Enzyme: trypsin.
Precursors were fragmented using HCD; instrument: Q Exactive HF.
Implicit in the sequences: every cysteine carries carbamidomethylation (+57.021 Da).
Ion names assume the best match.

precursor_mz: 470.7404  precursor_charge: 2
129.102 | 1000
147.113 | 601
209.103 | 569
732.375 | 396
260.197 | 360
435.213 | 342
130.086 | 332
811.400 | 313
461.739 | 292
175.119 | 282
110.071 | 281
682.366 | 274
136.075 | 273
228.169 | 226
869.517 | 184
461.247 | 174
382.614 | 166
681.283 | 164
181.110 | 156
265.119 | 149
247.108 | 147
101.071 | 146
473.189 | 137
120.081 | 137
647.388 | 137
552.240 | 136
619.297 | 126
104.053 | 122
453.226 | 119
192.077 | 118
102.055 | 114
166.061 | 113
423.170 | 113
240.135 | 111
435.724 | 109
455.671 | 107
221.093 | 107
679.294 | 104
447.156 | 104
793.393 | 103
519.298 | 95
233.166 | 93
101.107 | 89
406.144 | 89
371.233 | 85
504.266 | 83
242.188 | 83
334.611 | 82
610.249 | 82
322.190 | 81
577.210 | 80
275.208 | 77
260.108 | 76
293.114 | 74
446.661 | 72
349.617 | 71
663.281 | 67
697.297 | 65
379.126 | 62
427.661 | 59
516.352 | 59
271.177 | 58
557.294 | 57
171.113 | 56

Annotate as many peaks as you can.
147.113: y(1)
260.197: y(2)
504.266: y(4)
619.297: y(5)
732.375: y(6)
209.103: b(2)
322.190: b(3)
552.240: b(5)
681.283: b(6)
129.102: y(1)-H2O
130.086: y(1)-NH3
242.188: y(2)-H2O
181.110: a(2)
461.739: parent-H2O(2+)
473.189: int(LDDE)
101.107: immonium K
102.055: immonium E
110.071: immonium H

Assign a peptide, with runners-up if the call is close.
AHLDDEIK [secure]

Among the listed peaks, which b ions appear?
b2, b3, b5 and b6.

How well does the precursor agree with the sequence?
Calc. m/z 470.7404, error +0.1 ppm.